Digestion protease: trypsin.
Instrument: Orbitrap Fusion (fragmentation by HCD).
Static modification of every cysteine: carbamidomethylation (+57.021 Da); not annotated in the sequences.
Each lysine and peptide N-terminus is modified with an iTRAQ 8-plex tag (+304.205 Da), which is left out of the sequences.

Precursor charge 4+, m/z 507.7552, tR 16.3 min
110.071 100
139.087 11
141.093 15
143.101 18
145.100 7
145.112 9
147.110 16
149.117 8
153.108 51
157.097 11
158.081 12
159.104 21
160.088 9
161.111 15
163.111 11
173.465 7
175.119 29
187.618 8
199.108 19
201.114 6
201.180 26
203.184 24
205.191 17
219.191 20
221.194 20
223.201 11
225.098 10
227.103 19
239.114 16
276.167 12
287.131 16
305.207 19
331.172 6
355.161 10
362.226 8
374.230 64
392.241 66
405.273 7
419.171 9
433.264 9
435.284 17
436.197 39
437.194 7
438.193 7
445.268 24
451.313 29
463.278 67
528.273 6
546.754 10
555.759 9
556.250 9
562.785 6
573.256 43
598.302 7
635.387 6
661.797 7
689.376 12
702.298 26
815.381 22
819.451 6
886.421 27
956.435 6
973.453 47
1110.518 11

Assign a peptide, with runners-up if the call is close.
* SAPEQTHSALEHCTR - good

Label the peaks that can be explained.
110.071,imm(H)
463.278,b2
392.241,b1
973.453,y8
573.256,y4
436.197,y3
175.119,y1
886.421,y7
702.298,y5
445.268,b2-H2O
815.381,y6
199.108,internal PE-CO
227.103,internal PE
435.284,a2
239.114,internal TH
287.131,y4²⁺
276.167,y2
689.376,b4
1110.518,y9
355.161,internal PEQ
546.754,y9-H2O²⁺
225.098,internal HS
419.171,y3-NH3
555.759,y9²⁺
661.797,y11-NH3²⁺
598.302,b9-H2O²⁺
562.785,b8-H2O²⁺
956.435,y8-NH3
528.273,b7²⁺